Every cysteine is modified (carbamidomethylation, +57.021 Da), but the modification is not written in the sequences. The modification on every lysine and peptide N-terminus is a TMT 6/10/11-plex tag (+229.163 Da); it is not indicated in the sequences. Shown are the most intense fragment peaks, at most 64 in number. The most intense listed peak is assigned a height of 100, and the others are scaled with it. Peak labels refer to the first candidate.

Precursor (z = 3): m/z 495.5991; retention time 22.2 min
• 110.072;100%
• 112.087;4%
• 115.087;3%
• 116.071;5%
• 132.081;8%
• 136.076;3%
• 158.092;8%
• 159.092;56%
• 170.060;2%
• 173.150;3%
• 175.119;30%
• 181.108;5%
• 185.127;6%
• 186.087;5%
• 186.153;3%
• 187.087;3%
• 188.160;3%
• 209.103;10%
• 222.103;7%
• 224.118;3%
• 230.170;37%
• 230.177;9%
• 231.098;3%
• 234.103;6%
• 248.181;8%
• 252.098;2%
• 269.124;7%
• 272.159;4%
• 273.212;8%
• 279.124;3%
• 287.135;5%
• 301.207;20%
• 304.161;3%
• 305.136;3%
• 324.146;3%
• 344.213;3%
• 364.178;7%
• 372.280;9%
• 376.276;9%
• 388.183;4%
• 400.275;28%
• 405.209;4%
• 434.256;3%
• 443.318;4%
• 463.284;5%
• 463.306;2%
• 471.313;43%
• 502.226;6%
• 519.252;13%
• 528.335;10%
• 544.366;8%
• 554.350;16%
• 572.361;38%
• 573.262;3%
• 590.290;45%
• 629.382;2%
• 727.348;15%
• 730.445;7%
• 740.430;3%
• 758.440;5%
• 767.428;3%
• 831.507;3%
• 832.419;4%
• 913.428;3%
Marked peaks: 175.119 [y1], 304.161 [y2], 405.209 [y3], 519.252 [y4], 590.290 [y5], 727.348 [y6], 364.178 [y6(2+)], 913.428 [y7], 301.207 [b1], 400.275 [b2], 471.313 [b3], 572.361 [b4], 758.440 [b5], 158.092 [y1-17], 287.135 [y2-17], 388.183 [y3-17], 502.226 [y4-17], 573.262 [y5-17], 554.350 [b4-18], 740.430 [b5-18], 273.212 [a1], 372.280 [a2], 443.318 [a3], 544.366 [a4], 730.445 [a5], 181.108 [internal HA-28], 186.087 [internal AN], 209.103 [internal HA], 231.098 [internal TE], 272.159 [internal VAT], 324.146 [internal WH], 110.072 [imm(H)], 112.087 [imm(R-17)], 159.092 [imm(W)], 230.170 [whole tag]
Top candidate: AVATWHANTER
Probability: 99%
Bond coverage: 10 of 10; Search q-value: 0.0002; Protein: SWI/SNF-related matrix-associated actin-dependent regulator of chromatin subfamily A member 2 (SMARCA2, P51531); Protein's organism: Homo sapiens; Precursor neutral mass: 1483.775 Da

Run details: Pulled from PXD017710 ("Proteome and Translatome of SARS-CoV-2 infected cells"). The sample derives from Homo sapiens. Sample details: run type: fraction series; material: cells; fraction: 4. The protease here was trypsin. The instrument in this experiment was Q Exactive HF; ions were fragmented by HCD.